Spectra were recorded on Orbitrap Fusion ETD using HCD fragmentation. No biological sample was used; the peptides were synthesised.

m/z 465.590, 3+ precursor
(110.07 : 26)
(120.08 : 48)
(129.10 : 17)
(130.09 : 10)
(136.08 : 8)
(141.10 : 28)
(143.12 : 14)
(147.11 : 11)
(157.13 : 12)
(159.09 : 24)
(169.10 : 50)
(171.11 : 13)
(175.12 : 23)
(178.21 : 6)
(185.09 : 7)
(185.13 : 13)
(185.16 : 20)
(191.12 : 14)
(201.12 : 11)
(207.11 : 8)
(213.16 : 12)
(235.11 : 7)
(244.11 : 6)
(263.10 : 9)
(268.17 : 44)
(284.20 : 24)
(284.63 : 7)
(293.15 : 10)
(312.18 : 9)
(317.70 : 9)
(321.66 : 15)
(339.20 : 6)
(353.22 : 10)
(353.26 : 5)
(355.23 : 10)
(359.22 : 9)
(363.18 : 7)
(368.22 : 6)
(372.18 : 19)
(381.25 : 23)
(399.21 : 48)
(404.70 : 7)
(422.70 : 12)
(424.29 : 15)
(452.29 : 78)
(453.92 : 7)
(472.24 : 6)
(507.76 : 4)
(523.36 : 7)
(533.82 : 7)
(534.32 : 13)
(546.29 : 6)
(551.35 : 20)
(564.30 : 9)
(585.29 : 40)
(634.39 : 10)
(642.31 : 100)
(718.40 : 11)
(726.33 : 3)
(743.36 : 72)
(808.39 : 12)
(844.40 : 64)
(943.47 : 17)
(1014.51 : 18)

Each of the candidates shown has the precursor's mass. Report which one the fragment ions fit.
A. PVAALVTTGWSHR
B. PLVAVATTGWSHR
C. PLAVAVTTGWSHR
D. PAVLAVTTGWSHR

It is D, PAVLAVTTGWSHR. Matching the b and y ions to the spectrum gives 18 for A, 15 for B, 18 for C and 21 for D.

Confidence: 99%
Annotation:
642.31	y5
452.29	b5
743.36	y6
844.40	y7
169.10	b2
399.21	y3
268.17	b3
585.29	y4
141.10	a2
110.07	imm(H)
284.20	internal AVL
159.09	imm(W)
175.12	y1
381.25	b4
185.16	internal VL-CO
551.35	b6
372.18	y6^2+
1014.51	y9
943.47	y8
424.29	a5
321.66	y5^2+
143.12	internal AV-CO
171.11	internal AV
185.13	internal LA
157.13	internal LA-CO
422.70	y7^2+
213.16	internal VL
201.12	internal VT
634.39	b7-H2O
355.23	internal AVLA
293.15	y4^2+
564.30	y10^2+
312.18	y2
363.18	y6-H2O^2+
523.36	a6
284.63	y4-NH3^2+
472.24	y8^2+
244.11	internal GW
353.26	a4
507.76	y9^2+
726.33	y6-NH3